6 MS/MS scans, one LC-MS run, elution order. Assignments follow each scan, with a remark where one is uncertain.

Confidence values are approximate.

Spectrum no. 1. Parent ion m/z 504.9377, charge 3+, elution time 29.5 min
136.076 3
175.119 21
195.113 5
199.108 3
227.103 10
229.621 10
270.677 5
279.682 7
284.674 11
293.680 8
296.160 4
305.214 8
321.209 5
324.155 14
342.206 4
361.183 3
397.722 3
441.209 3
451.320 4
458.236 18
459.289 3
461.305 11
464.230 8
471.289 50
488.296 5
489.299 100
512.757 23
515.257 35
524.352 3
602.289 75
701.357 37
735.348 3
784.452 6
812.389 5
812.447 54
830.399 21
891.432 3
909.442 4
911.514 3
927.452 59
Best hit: [TMTpro]-PSPPEVSGPADR
Confidence in the match: confident
Chemical formula: C59[13C]7H106N16[15N]2O22
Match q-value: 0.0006
Neutral mass: 1511.791 Da
Annotated peaks:
175.12,y1
195.11,internal-PP
199.11,internal-PE-CO
227.10,internal-PE
229.62,y4++
305.21,tag ion
324.16,internal-PPE
361.18,y3
441.21,y4-NH3
458.24,y4
461.31,a2
464.23,y9++
471.29,b2-H2O
489.30,b2
512.76,y10++
515.26,y5
602.29,y6
701.36,y7
784.45,a5
812.39,y8-H2O
812.45,b5
830.40,y8
909.44,y9-H2O
911.51,b6
927.45,y9

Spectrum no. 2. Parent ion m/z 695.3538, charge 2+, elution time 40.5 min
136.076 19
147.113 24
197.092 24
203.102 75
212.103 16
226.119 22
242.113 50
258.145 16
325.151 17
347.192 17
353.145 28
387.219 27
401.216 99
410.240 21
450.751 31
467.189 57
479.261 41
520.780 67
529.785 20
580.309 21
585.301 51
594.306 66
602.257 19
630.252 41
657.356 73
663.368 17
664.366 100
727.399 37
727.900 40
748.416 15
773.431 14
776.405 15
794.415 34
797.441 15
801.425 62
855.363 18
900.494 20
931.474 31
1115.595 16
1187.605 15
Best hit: [TMTpro]-LMDHVGTEPS
Confidence in the match: confident
Chemical formula: C53[13C]7H97N13[15N]2O20S
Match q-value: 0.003
Neutral mass: 1388.693 Da
Annotated peaks:
203.10,y2
258.15,internal-VGT
450.75,b5++
479.26,b6++
520.78,b7-H2O++
529.79,b7++
585.30,b8-H2O++
594.31,b8++
664.37,b3
773.43,a4
801.43,b4
900.49,b5
1187.61,b8

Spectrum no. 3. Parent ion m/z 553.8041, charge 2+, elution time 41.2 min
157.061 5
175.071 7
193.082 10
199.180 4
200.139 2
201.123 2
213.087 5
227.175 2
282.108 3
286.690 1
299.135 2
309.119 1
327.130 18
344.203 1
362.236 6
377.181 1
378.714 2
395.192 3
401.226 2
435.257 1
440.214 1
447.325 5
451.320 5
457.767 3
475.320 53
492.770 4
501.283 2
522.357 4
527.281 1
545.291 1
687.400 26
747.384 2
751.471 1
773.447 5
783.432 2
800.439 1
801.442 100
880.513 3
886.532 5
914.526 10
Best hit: [TMTpro]-GLPDNISS
Confidence in the match: confident
Chemical formula: C41[13C]7H80N10[15N]2O17
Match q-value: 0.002
Neutral mass: 1105.594 Da
Annotated peaks:
175.07,y2-H2O
193.08,y2
201.12,internal-IS
213.09,internal-PD
327.13,internal-PDN
362.24,b1
440.21,internal-LPDN
447.33,a2
475.32,b2
545.29,precursor-NH3++
687.40,b4
773.45,a5
783.43,b5-H2O
801.44,b5
886.53,a6
914.53,b6

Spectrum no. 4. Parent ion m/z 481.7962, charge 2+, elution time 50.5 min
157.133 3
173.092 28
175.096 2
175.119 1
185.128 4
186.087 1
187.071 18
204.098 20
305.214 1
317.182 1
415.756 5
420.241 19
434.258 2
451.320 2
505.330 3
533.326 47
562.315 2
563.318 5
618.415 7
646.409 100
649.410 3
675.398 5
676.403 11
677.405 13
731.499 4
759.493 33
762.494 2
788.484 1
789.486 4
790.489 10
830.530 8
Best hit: [TMTpro]-EAGLLPG picked at isotope +2
Confidence in the match: possible
Neutral mass: 961.578 Da (M+2 peak)
Annotated peaks:
173.09,y2
305.21,tag ion
434.26,b1
562.32,b3
563.32,b3 M+1
675.40,b4
676.40,b4 M+1
677.41,b4 M+2
788.48,b5
789.49,b5 M+1
790.49,b5 M+2

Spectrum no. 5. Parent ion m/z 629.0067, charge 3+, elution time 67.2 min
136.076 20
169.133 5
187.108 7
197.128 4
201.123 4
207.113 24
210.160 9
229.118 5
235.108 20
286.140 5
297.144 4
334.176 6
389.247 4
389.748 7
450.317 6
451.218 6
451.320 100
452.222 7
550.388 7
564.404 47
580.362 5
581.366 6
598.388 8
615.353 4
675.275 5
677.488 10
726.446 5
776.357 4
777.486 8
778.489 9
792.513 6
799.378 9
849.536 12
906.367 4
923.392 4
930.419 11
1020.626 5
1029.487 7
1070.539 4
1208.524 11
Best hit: AYVEANQM[Oxidation]LGDLIK[TMTpro]
Confidence in the match: confident
Chemical formula: C77[13C]7H138N18[15N]2O26S
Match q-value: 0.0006
Neutral mass: 1883.998 Da
Annotated peaks:
136.08,Imm-Y
201.12,internal-VE-CO
207.11,a2
229.12,internal-VE
235.11,b2
286.14,internal-LGD
334.18,b3
451.32,y1
564.40,y2
677.49,y3
776.36,b7
792.51,y4
849.54,y5
906.37,b8-NH3
923.39,b8
1208.52,b11

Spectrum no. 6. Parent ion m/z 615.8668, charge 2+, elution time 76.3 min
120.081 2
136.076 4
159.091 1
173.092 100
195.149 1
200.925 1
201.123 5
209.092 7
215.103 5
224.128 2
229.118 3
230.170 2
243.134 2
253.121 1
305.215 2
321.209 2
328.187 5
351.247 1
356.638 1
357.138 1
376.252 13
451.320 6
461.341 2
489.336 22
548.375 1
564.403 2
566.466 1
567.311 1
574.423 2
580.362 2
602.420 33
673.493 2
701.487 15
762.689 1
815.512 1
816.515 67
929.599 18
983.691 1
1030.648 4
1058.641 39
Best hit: [TMTpro]-AILVDLEPG
Confidence in the match: confident
Chemical formula: C50[13C]7H96N10[15N]2O17
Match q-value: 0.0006
Neutral mass: 1229.719 Da
Annotated peaks:
173.09,y2
201.12,internal-DL-CO
215.10,internal-VD
229.12,internal-DL
243.13,internal-LE
305.22,tag ion
328.19,internal-LVD
376.25,b1
461.34,a2
489.34,b2
574.42,a3
602.42,b3
673.49,a4
701.49,b4
816.52,b5
929.60,b6
1030.65,a7
1058.64,b7

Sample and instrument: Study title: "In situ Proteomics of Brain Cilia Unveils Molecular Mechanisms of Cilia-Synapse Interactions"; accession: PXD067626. The sample under study is from Mus musculus. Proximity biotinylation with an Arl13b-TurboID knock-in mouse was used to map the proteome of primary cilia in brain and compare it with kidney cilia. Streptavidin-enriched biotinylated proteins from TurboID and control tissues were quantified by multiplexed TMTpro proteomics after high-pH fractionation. Recorded for this sample: extract: streptavidin-enriched biotinylated proteins; fraction: fraction 3. Proteins were proteolysed with trypsin. The data were collected using HCD fragmentation.